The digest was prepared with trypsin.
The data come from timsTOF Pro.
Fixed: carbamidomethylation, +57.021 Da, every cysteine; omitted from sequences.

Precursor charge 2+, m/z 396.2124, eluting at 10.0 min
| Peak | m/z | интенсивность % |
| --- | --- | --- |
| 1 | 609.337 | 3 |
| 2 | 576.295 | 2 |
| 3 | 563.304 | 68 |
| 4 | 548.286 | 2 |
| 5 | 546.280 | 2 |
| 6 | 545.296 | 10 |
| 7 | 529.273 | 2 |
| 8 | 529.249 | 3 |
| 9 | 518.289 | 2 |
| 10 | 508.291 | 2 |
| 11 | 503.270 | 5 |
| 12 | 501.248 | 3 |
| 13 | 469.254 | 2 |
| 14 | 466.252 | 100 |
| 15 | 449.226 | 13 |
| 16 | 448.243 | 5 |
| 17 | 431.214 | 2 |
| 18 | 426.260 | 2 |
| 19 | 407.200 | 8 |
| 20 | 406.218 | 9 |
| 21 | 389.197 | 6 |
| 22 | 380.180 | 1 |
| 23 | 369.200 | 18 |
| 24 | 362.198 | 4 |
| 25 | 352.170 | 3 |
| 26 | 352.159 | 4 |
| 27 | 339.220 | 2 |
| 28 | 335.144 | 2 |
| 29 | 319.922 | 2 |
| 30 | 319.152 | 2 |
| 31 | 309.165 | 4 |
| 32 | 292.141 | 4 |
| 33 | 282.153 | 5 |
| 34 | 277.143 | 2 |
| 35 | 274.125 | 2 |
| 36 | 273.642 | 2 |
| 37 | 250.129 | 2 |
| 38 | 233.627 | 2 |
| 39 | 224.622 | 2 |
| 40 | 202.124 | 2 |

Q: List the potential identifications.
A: DLPPGHR [probable]

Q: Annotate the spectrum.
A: y4 at 466.252 | y5 at 563.304 | y3 at 369.200 | y4-NH3 at 449.226 | y5²⁺ at 282.153 | y4-H2O at 448.243 | internal-PGH at 292.141 | y3-NH3 at 352.170 | y5-NH3²⁺ at 273.642 | y5-NH3 at 546.280 | y4²⁺ at 233.627

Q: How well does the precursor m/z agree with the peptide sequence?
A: The deviation from the calculated m/z of 396.2116 is +2.1 ppm.

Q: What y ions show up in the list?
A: y3, y4 and y5.

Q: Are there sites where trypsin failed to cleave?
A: Missed sites: 0.